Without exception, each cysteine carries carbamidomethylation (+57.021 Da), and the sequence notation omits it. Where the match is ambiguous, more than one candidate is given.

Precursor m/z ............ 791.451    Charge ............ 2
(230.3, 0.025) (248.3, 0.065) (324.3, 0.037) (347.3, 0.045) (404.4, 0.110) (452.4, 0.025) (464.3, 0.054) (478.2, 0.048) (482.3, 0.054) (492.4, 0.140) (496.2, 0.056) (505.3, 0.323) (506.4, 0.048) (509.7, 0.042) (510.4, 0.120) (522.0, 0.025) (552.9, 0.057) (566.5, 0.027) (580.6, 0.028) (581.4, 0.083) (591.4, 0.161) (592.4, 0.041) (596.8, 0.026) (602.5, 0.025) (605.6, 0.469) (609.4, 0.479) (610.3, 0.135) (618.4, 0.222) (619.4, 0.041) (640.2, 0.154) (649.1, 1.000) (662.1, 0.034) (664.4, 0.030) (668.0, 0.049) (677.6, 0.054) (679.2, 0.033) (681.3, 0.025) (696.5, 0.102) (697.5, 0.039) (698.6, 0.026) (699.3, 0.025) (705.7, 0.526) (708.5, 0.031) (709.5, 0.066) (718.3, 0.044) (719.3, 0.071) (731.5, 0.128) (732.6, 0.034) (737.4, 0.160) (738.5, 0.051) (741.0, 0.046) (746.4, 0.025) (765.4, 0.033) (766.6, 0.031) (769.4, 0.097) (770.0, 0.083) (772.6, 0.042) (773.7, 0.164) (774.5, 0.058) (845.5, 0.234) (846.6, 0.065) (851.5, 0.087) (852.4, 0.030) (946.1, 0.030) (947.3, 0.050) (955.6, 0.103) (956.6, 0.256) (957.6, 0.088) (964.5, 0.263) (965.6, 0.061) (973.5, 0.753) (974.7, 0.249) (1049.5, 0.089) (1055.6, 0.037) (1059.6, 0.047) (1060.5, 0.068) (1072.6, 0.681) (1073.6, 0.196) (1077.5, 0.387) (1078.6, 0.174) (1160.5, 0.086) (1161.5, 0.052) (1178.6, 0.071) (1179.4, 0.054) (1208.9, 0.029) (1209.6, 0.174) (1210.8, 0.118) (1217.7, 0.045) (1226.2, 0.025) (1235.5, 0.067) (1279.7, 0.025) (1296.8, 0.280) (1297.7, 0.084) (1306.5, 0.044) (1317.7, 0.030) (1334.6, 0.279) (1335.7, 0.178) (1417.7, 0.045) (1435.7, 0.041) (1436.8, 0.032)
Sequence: TAISHVQNLITGVTK
Probability: 0.99
Elemental formula: C69H120N20O22 | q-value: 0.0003 | Order not fixed by the main ion series: none
Identified fragments: y2 (248.3); y3 (347.3); y4 (404.4); a5 (482.3); b5-H2O (492.4); y5 (505.3); y5 isotope (506.4); b5 (510.4); a6 (581.4); b6-H2O (591.4); b6-H2O isotope (592.4); y11 2+ (605.6); b6 (609.4); b6 isotope (610.3); y6 (618.4); y6 isotope (619.4); y12 2+ (649.1); y13-H2O 2+ (696.5); y13 2+ (705.7); y7 (731.5); y7 isotope (732.6); b7 (737.4); b7 isotope (738.5); y14 2+ (741.0); y8 (845.5); y8 isotope (846.6); b8 (851.5); b8 isotope (852.4); y9-H2O (955.6); y9-NH3 (956.6); y9-NH3 isotope (957.6); b9 (964.5); b9 isotope (965.6); y9 (973.5); y9 isotope (974.7); y10-NH3 (1055.6); b10-H2O (1059.6); b10-NH3 (1060.5); y10 (1072.6); y10 isotope (1073.6); b10 (1077.5); b10 isotope (1078.6); b11-H2O (1160.5); b11 (1178.6); b11 isotope (1179.4); y11 (1209.6); y11 isotope (1210.8); b12-H2O (1217.7); y12-NH3 (1279.7); y12 (1296.8); y12 isotope (1297.7); b13-NH3 (1317.7); b13 (1334.6); b13 isotope (1335.7); b14-H2O (1417.7); b14 (1435.7); b14 isotope (1436.8)

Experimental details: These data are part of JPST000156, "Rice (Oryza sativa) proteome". The origin of the sample is Oryza sativa. Experimental condition: material: undifferentiated cultured cells; extract: tryptic digest. Enzyme used for proteolysis: trypsin. Source instrument: LTQ Orbitrap. Fragments were measured at unit resolution, so match them within 0.5 m/z.